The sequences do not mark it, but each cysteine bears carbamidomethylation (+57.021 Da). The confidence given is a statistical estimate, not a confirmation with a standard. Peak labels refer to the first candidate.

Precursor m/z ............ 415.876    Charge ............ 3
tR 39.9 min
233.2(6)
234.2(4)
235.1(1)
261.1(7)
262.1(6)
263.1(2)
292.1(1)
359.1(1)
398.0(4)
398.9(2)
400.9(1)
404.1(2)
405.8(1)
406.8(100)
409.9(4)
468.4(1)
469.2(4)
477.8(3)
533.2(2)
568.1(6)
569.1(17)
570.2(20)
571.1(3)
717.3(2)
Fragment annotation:
y7++: 477.8
b4: 533.2
Interpretation: YQQLWSQHR (fairly high)
Elemental formula: C56H80N18O15 | Calculated monoisotopic mass: 1244.6051 Da | Matched intensity: 3% | Backbone bonds with an ion: 2 of 8 | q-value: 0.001 | Taxon: Escherichia coli | Residues whose order the peaks leave open: Y1-Q2, Q3-L4, W5-R9

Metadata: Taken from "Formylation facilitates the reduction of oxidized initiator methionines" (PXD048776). The material is from Escherichia coli. Cleaved with trypsin. Frag. method: CID. Fragment tolerance: 0.5 m/z.